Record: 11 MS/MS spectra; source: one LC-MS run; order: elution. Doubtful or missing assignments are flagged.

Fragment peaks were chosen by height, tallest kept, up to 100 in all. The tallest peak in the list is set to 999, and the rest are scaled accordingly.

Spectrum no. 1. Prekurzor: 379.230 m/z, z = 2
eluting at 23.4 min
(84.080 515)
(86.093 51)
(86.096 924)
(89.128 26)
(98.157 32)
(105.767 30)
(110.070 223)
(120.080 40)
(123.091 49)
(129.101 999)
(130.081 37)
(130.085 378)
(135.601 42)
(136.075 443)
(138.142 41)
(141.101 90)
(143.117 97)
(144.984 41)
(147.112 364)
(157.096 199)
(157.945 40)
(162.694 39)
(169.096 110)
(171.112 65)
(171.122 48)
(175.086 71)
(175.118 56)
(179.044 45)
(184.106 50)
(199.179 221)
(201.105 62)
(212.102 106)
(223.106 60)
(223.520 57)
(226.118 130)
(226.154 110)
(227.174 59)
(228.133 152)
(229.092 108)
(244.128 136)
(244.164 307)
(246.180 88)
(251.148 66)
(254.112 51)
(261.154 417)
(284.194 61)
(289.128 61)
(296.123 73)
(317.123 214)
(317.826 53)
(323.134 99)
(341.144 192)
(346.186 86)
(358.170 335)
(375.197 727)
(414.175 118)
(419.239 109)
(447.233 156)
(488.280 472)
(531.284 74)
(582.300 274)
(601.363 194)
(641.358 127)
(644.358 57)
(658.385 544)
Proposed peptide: VGLINNK
Estimated confidence: secure, 98%
Other contenders: none in contention
Explained peaks:
84.08,imm. K-17
86.10,imm. L/I
129.10,a2
130.09,y1-17
143.12,GL-28 internal
147.11,y1
157.10,b2
171.11,GL internal
199.18,LI-28 internal
227.17,LI internal
228.13,IN internal
229.09,NN internal
244.13,y2-17
261.15,y2
284.19,GLI internal
358.17,y3-17
375.20,y3
488.28,y4
601.36,y5
641.36,y6-17
658.39,y6

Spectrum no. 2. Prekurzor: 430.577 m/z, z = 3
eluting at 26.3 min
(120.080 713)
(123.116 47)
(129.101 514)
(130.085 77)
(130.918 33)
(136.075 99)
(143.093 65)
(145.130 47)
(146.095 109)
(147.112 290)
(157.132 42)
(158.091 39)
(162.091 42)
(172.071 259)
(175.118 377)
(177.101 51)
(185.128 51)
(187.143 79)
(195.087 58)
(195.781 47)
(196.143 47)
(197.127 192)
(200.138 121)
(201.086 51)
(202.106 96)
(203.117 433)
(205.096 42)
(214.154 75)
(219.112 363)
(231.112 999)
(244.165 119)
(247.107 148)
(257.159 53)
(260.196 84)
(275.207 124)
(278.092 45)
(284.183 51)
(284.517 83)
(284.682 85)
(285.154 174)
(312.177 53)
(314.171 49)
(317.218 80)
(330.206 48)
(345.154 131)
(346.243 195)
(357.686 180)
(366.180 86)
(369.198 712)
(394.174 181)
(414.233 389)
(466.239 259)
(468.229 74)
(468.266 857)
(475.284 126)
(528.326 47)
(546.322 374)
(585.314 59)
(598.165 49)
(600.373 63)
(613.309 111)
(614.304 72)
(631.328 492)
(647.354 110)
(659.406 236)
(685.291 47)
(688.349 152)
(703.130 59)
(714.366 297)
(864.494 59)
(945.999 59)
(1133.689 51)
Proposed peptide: QLANGFLAEAKK
Estimated confidence: probable, 95%
Other contenders: none in contention
Explained peaks:
120.08,imm. F
129.10,y1-18
130.09,y1-17
147.11,y1
214.15,a2
275.21,y2
314.17,LAE internal
330.21,y6^2+
346.24,y3
466.24,b5-18
475.28,y4
546.32,y5
613.31,b6-18
659.41,y6

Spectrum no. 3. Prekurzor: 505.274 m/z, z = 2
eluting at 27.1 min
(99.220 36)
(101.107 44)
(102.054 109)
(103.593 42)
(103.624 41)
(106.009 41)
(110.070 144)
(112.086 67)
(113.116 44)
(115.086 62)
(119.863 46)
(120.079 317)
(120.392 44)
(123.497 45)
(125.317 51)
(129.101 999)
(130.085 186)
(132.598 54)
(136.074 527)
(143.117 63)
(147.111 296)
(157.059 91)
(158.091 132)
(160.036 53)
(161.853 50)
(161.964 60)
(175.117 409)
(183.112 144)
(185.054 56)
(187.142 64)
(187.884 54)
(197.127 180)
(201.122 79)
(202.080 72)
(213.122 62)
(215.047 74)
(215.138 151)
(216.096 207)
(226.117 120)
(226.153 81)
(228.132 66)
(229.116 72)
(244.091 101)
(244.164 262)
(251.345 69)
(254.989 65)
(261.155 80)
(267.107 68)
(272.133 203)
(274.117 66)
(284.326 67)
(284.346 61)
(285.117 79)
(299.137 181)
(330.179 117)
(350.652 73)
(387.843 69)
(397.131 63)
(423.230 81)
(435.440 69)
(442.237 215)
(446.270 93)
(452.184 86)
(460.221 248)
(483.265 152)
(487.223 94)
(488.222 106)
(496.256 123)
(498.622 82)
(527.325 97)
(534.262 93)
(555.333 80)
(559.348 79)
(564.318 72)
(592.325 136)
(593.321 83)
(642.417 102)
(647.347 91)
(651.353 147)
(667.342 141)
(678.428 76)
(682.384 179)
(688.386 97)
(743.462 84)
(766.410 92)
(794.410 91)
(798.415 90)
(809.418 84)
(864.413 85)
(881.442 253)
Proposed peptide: KSFLSWNK
Estimated confidence: probable, 90%
Other contenders: none in contention
Explained peaks:
101.11,a1
120.08,imm. F
129.10,y1-18
130.09,y1-17
147.11,y1
261.16,y2
534.26,y4
647.35,y5
794.41,y6
864.41,y7-17
881.44,y7

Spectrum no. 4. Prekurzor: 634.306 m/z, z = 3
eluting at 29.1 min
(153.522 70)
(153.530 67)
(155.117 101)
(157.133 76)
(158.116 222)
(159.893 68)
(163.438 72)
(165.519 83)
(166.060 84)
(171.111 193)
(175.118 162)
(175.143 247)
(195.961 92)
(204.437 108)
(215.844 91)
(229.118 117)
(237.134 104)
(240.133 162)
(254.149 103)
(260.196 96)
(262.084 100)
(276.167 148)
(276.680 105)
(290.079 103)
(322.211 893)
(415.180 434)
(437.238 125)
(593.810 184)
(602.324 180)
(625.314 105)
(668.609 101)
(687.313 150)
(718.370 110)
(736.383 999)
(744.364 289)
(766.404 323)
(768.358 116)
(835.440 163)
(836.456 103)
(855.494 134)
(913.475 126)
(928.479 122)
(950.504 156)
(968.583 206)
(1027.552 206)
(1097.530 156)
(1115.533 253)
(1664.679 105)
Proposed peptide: M[Oxidation]KTYFVDSFTNEKFK
Estimated confidence: probable, 85%
Other contenders: another sequence or form (outside chance, 15%)
Explained peaks:
687.31,b5
766.40,y6
913.48,y7
1097.53,y9-18
1115.53,y9

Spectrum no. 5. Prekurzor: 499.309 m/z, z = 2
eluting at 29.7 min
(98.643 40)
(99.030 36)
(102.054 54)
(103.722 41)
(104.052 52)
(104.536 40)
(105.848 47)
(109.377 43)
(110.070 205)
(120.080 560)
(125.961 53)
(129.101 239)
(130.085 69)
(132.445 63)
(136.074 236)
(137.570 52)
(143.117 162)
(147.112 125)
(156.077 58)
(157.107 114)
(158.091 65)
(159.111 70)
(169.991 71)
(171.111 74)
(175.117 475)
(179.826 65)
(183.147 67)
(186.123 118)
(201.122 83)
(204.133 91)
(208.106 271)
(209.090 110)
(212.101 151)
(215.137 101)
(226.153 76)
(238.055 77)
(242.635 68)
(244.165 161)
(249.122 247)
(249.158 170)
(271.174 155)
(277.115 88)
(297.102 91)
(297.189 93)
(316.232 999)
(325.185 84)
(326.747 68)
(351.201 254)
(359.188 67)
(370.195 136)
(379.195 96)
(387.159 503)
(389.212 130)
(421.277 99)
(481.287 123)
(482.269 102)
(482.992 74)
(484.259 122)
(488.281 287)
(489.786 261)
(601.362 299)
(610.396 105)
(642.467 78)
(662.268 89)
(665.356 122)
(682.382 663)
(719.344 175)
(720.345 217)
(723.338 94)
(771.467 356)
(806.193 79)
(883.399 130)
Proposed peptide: not identified

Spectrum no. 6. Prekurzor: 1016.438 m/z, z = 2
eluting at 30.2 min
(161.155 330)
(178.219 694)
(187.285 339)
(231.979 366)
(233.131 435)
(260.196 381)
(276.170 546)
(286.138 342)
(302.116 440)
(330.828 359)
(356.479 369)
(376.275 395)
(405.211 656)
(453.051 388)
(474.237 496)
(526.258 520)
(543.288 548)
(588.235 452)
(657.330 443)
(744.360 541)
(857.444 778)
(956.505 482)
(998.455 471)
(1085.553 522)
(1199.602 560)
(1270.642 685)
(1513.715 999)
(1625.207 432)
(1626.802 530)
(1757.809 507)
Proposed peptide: no reliable match

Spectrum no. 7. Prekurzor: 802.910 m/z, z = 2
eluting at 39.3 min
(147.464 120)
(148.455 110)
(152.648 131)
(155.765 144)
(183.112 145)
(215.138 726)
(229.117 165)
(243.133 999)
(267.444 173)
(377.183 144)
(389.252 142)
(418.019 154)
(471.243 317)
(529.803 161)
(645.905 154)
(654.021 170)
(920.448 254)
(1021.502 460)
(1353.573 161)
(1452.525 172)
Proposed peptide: LELDITTTEDDLVK
Estimated confidence: probable, 85%
Other contenders: another sequence or form (outside chance, 15%)
Explained peaks:
215.14,a2
229.12,LD internal
243.13,b2
471.24,b4
920.45,y8
1021.50,y9

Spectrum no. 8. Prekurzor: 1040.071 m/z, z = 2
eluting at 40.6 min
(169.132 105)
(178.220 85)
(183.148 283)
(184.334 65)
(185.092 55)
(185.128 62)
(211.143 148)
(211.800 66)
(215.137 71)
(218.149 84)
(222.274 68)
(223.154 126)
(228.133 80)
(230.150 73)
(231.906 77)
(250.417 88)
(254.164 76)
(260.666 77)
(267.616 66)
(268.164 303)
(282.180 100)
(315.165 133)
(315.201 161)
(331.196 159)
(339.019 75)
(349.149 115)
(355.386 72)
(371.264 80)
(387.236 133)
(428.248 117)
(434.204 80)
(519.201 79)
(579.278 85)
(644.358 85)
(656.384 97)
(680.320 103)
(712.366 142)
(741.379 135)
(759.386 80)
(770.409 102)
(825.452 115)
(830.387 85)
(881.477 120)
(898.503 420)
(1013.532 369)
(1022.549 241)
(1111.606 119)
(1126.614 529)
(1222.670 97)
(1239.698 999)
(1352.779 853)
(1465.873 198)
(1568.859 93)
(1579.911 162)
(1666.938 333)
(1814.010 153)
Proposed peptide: not identified

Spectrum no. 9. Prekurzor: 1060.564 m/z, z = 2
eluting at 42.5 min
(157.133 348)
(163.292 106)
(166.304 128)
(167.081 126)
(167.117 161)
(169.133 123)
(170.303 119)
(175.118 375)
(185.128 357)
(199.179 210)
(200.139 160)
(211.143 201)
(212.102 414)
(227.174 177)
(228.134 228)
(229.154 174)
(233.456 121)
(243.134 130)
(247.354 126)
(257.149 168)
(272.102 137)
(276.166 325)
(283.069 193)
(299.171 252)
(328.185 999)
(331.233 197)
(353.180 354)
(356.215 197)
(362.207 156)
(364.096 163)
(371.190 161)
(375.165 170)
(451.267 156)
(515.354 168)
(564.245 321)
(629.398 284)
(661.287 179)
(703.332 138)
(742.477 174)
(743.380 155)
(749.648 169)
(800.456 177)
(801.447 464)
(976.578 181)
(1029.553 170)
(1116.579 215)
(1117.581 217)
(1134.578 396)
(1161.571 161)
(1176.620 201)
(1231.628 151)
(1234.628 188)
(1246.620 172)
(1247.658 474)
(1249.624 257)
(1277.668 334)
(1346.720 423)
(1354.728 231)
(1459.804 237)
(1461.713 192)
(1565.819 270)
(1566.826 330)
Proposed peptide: not identified

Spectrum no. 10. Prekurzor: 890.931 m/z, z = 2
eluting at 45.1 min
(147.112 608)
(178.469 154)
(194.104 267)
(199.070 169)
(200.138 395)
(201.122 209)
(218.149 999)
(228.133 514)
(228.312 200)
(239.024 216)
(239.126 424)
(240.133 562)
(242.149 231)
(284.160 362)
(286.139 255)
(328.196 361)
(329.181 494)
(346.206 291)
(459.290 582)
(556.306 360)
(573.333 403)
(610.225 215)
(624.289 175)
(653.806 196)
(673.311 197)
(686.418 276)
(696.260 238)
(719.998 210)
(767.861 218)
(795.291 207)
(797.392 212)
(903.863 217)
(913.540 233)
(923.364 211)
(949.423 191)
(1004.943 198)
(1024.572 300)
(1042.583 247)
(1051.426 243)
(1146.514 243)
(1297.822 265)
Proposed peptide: no reliable match

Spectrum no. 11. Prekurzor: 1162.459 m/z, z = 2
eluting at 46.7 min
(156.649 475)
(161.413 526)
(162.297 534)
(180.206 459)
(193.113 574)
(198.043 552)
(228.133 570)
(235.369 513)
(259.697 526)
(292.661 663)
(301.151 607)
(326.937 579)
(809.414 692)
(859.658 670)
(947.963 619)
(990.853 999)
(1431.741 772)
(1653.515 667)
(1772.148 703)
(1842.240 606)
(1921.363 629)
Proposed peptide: unidentified

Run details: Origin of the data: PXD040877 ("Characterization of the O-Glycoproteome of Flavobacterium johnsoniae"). Source species: Flavobacterium johnsoniae UW101. Recorded for this sample: strain: UW101; material: soluble fraction; extract: SDS-PAGE gel bands, trypsin digest. Proteolysis: trypsin. The measurements were made on Orbitrap Fusion Lumos.